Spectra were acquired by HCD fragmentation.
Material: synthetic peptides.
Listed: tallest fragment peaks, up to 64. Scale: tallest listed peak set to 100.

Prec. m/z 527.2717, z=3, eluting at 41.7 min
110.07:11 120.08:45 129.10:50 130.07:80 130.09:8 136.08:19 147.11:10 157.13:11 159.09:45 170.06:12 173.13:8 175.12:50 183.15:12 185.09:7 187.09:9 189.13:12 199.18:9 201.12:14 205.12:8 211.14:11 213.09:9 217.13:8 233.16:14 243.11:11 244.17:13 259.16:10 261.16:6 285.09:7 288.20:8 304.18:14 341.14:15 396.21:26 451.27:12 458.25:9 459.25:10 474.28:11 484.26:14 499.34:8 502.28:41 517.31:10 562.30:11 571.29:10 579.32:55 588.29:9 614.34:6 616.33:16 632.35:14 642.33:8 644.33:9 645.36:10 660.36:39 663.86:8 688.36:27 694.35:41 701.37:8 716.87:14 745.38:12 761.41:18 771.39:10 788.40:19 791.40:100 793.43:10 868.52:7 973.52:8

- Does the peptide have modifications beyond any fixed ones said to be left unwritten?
  No modifications to list.

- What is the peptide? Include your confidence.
  RFPTWTPDQYLR
Posterior probability: 99%

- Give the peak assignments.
  120.08 [imm F], 136.08 [imm Y], 159.09 [imm W], 175.12 [y1], 185.09 [int. PD-CO], 213.09 [int. PD], 288.20 [y2], 304.18 [b2], 341.14 [int. PDQ], 396.21 [y6 2+], 451.27 [y3], 474.28 [a4], 484.26 [b4-H2O], 502.28 [b4], 562.30 [y4-NH3], 579.32 [y4], 660.36 [a5], 688.36 [b5], 694.35 [y5], 771.39 [b6-H2O], 791.40 [y6]

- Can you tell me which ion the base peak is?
  Ion: y6. m/z: 791.40. Corresponds to the last 6 residues (PDQYLR), charge 1+.

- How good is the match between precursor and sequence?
  theoretical_mz=527.2720; error=-0.7 ppm.